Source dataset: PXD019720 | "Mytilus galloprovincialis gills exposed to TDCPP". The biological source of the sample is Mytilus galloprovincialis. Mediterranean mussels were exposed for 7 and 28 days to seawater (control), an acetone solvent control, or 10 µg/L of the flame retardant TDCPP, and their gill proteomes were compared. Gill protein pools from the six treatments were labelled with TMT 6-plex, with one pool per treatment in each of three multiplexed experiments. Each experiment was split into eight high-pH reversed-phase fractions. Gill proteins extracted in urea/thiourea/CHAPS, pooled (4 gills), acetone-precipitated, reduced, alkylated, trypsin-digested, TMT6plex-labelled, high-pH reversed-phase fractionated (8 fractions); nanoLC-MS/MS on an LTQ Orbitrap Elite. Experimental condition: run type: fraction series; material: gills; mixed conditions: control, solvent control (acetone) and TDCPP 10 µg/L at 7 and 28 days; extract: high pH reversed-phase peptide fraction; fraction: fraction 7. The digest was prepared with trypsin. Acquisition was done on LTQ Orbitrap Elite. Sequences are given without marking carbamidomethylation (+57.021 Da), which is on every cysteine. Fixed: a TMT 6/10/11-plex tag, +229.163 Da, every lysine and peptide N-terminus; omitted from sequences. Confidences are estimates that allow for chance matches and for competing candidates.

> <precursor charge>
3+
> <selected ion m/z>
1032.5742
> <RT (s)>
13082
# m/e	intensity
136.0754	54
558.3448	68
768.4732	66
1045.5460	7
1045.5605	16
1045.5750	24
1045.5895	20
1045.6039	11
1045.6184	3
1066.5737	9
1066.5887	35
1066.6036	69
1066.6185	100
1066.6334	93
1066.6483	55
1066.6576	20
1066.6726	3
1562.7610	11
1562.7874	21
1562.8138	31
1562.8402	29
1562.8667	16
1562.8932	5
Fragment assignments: y10 (1066.6185), y14 (1562.8402), b3 +TIN (558.3448), b5 +PL (768.4732), b7 +YN (1045.5895), Y immonium (136.0754)
Sequence: TINPLYNYILVPFHDPDIGPVIVTR
Probability: 0.60
Neutral mass: 3094.701 Da